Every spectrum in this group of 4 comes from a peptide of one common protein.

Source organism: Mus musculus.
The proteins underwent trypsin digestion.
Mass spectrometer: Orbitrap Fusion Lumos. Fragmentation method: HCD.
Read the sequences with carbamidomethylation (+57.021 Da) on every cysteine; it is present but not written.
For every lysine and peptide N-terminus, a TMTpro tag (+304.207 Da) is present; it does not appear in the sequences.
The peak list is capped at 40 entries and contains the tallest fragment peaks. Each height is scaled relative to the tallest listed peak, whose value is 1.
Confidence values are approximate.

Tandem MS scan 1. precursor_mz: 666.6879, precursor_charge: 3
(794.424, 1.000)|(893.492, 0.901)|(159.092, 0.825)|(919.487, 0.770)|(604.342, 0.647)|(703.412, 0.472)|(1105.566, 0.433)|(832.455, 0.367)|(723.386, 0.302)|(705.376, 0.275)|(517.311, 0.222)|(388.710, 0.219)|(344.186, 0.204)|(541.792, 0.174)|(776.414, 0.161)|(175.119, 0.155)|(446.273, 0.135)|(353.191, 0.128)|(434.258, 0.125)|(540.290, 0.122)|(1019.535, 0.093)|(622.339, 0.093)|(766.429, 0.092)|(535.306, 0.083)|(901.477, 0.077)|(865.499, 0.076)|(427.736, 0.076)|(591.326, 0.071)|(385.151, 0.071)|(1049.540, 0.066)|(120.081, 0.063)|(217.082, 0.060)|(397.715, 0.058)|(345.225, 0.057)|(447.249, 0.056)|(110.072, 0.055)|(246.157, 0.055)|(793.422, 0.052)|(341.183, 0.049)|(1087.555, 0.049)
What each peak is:
* 159.092 = immonium W
* 175.119 = y1
* 217.082 = internal SE
* 246.157 = y2
* 345.225 = y3
* 434.258 = b1
* 446.273 = y4
* 517.311 = y5
* 535.306 = b2
* 604.342 = y6
* 622.339 = b3
* 703.412 = y7
* 705.376 = b4-H2O
* 723.386 = b4
* 766.429 = a5
* 776.414 = b5-H2O
* 794.424 = b5
* 832.455 = y8
* 865.499 = a6
* 893.492 = b6
* 901.477 = y9-H2O
* 919.487 = y9
* 1087.555 = y10-H2O
* 1105.566 = y10
Assignment: ETSTAVWSEVSATVAR
Certainty: firm
Competing matches: n/a

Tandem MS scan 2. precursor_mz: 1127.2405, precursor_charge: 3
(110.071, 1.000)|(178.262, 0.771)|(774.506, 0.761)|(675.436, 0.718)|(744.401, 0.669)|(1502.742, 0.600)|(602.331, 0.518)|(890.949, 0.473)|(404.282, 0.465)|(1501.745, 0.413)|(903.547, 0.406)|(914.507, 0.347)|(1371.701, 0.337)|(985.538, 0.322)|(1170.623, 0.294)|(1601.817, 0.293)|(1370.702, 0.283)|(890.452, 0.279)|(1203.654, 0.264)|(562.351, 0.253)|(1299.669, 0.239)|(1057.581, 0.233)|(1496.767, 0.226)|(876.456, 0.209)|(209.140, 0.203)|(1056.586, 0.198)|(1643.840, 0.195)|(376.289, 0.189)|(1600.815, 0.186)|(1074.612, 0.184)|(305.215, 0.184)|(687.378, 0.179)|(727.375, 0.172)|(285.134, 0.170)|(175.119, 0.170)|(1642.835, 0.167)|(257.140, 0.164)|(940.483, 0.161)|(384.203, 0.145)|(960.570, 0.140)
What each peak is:
* 110.071 = immonium H
* 175.119 = y1
* 257.140 = internal FH-CO
* 285.134 = internal FH
* 305.215 = cleaved tag
* 376.289 = a1
* 384.203 = internal FHV
* 404.282 = b1
* 562.351 = b3
* 675.436 = b4
* 687.378 = y7
* 727.375 = y8-NH3
* 744.401 = y8
* 774.506 = b5
* 890.452 = b13++
* 890.949 = b13++ M+1
* 903.547 = b6
* 914.507 = y10
* 960.570 = b7
* 985.538 = y11
* 1056.586 = y12
* 1057.581 = b8-NH3
* 1074.612 = b8
* 1170.623 = y13
* 1203.654 = b9
* 1299.669 = y14
* 1370.702 = y15
* 1371.701 = y15 M+1
* 1501.745 = y16
* 1502.742 = y16 M+1
* 1600.815 = y17
* 1601.817 = y17 M+1
* 1642.835 = b12
* 1643.840 = b12 M+1
Assignment: VTGLVEGNEYEFHVMAENAAGIGPASGISR
Certainty: firm
Competing matches: n/a

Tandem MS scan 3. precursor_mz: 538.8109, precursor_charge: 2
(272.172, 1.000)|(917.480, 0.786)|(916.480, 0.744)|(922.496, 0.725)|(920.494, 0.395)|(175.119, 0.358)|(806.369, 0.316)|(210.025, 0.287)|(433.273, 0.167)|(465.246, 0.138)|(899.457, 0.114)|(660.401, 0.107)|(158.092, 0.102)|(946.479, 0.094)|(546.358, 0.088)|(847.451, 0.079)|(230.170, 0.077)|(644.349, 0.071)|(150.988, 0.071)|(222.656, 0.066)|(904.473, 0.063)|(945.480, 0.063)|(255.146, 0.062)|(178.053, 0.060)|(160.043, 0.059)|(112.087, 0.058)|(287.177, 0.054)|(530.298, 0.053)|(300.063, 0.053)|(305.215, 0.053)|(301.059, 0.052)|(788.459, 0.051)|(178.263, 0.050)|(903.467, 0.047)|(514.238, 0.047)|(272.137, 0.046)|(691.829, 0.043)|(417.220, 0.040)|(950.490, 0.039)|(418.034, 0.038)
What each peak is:
* 112.087 = immonium R-NH3
* 158.092 = y1-NH3
* 175.119 = y1
* 272.137 = y3-NH3
* 305.215 = cleaved tag
* 417.220 = y4
* 433.273 = b1
* 514.238 = y5-NH3
* 530.298 = p-NH3++
* 546.358 = b2
* 644.349 = y6
* 660.401 = b3
* 788.459 = b4
Assignment: QLNQGGR
Certainty: firm
Competing matches: n/a

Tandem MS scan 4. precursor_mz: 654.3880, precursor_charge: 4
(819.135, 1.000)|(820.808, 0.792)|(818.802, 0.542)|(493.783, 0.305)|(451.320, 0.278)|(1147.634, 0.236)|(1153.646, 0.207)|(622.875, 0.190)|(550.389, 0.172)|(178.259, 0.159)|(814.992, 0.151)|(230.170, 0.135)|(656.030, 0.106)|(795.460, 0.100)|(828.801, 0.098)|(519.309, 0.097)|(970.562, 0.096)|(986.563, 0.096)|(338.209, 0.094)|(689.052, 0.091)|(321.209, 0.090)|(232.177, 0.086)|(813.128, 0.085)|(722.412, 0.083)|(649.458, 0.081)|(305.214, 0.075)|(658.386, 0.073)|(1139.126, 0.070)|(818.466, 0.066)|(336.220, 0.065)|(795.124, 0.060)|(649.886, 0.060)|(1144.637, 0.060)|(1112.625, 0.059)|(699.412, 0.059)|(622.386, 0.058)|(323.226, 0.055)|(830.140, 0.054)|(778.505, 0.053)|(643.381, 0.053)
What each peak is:
* 305.214 = cleaved tag
* 338.209 = b3++
* 451.320 = y1
* 493.783 = b6++
* 519.309 = b2
* 550.389 = y2
* 649.458 = y3
* 649.886 = p-H2O++++
* 656.030 = b12+++
* 658.386 = b3-NH3
* 689.052 = b13+++
* 699.412 = y13+++
* 778.505 = y4
* 814.992 = y9++
* 970.562 = y12++
* 986.563 = b6
Assignment: VDRPVDTSETKEVVK
Certainty: firm
Competing matches: n/a

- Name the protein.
  Titin (Ttn, A2ASS6).